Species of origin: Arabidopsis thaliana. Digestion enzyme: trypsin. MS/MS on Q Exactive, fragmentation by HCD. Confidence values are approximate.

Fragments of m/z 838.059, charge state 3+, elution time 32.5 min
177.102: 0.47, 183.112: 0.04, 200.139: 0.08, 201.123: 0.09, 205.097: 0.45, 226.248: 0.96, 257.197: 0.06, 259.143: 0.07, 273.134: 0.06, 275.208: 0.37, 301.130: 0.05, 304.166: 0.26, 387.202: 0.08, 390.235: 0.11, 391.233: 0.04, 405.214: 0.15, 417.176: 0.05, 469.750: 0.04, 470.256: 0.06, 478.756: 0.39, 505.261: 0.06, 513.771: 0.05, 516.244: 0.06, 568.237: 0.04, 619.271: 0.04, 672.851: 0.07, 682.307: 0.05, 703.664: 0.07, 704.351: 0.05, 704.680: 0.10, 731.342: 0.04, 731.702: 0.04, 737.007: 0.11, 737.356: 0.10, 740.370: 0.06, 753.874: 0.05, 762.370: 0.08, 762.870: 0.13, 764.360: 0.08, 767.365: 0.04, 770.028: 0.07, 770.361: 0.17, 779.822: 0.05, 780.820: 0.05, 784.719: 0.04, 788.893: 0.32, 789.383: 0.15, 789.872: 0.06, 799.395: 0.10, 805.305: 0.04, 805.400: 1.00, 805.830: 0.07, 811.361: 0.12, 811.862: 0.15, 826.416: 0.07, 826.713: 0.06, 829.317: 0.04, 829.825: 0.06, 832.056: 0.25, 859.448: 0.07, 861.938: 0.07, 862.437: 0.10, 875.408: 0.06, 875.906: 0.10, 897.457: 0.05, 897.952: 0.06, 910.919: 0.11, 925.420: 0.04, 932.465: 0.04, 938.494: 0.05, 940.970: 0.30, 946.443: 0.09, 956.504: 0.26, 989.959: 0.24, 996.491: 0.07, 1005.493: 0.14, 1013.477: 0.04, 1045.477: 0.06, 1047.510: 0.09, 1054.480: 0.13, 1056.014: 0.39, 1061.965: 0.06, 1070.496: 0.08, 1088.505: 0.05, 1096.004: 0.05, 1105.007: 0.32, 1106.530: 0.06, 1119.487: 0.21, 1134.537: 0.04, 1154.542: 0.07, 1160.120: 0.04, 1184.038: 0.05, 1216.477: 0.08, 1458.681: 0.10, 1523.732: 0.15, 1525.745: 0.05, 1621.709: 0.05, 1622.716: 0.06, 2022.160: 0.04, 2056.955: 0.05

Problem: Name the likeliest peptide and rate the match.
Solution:
* GFVTESAAKPEGTNS(ph)PPEKDDKK, 0.95

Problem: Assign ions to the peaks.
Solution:
275.208: y(2)
390.235: y(3)
505.261: y(4)
859.448: y(7)
956.504: y(8)
478.756: y(8) 2+
619.271: y(10) 2+
1621.709: y(14)
811.361: y(14) 2+
875.408: y(15) 2+
910.919: y(16) 2+
946.443: y(17) 2+
989.959: y(18) 2+
1054.480: y(19) 2+
1105.007: y(20) 2+
737.007: y(20) 3+
1154.542: y(21) 2+
770.028: y(21) 3+
205.097: b(2)
304.166: b(3)
405.214: b(4)
1061.965: b(20) 2+
1119.487: b(21) 2+
257.197: y(2)-H2O
938.494: y(8)-H2O
469.750: y(8)-H2O 2+
1523.732: y(14)-H3PO4
762.370: y(14)-H3PO4 2+
826.416: y(15)-H3PO4 2+
861.938: y(16)-H3PO4 2+
897.457: y(17)-H3PO4 2+
940.970: y(18)-H3PO4 2+
1005.493: y(19)-H3PO4 2+
1045.477: y(19)-H2O 2+
1056.014: y(20)-H3PO4 2+
1096.004: y(20)-H2O 2+
387.202: b(4)-H2O
516.244: b(5)-H2O
1458.681: b(15)-H3PO4
1070.496: b(21)-H3PO4 2+
1134.537: b(22)-H3PO4 2+
177.102: a(2)
805.400: p-H3PO4 3+
832.056: p-H2O 3+
183.112: internal-VT-H2O
200.139: internal-AK
201.123: internal-VT
682.307: internal-PPEKDD
762.870: y(14)-H3PO4 2+ M+1
770.361: y(21) 3+ M+1
811.862: y(14) 2+ M+1
862.437: y(16)-H3PO4 2+ M+1
875.906: y(15) 2+ M+1
897.952: y(17)-H3PO4 2+ M+1
1622.716: y(14) M+1